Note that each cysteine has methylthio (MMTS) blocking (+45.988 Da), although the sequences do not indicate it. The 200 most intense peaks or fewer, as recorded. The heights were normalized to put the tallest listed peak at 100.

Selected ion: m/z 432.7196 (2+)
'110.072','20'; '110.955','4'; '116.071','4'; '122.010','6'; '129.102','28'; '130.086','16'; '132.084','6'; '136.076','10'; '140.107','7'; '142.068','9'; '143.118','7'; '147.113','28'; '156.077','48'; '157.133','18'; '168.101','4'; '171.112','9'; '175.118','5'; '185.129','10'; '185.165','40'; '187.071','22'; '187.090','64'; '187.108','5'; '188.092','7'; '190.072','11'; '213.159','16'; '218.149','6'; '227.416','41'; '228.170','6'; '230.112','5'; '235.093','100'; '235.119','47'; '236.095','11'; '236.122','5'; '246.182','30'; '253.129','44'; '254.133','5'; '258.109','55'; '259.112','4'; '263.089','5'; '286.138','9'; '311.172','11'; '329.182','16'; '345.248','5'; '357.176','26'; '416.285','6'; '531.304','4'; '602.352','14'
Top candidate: CLADAVVK - secure, 99%
Elemental formula: C36H65N9O11S2
Calculated mass: 863.4245 Da
Precursor mass error: +0.2 ppm
Matched intensity: 41%
Bond coverage: 5 of 7
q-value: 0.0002
Organism: Homo sapiens
Neutral mass: 863.425 Da
Residues whose order the peaks leave open: C1-L2, A3-D4
Peak identities: 147.113 [y1], 246.182 [y2], 345.248 [y3], 416.285 [y4], 602.352 [y6], 263.089 [b2], 129.102 [y1-18], 130.086 [y1-17], 228.170 [y2-18], 122.010 [a1], 235.093 [a2], 258.109 [ADA internal], 286.138 [DAV internal], 357.176 [ADAV internal], 236.095 [a2 13C], 259.112 [ADA internal 13C]

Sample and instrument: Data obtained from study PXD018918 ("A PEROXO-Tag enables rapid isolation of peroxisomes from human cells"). In terms of species, the sample is from Homo sapiens. The study introduces a peroxisome-targeted 3XHA epitope tag (PEROXO-Tag) and an anti-HA immunoprecipitation workflow for rapid isolation of peroxisomes from HEK293T cells, characterised by proteomics. The enzyme used for digestion was trypsin. Mass spectrometer used: Q Exactive HF-X.